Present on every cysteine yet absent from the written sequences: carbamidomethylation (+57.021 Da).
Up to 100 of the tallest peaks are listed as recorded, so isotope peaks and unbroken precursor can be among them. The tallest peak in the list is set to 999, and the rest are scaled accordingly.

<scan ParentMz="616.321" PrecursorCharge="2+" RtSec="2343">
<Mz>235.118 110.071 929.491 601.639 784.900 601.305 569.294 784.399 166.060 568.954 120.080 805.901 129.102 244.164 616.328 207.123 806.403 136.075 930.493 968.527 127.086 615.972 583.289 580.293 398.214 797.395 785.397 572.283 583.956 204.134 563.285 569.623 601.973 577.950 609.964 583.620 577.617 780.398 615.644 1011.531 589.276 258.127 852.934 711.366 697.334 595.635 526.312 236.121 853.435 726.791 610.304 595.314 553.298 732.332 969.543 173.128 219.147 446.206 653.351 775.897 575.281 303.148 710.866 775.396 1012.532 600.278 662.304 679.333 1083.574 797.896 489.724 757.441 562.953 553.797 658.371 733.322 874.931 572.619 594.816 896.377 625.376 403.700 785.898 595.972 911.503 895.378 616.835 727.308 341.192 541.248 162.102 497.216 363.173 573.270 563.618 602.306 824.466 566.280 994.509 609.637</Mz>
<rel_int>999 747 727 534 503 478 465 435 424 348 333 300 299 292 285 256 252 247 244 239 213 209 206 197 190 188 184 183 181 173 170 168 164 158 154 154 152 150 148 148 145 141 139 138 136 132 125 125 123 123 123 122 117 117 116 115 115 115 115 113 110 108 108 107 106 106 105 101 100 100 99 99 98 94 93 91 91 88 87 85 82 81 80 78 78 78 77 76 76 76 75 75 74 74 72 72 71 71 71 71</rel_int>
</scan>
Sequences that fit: {"MK(+43.01)GDVDVSLPK": "40%", "something unlisted": "60%"}
Measured neutral mass: 1230.627 Da
Ion assignments:
y2	244.164
y6	658.371
y7	757.441
y9	929.491
b2	303.148
y1-H2O	129.102
y10-NH3	1083.574
y9 isotope	930.493

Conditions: Sample source (organism): Homo sapiens. Cleaved with trypsin. Setup: Orbitrap Exploris 480, HCD.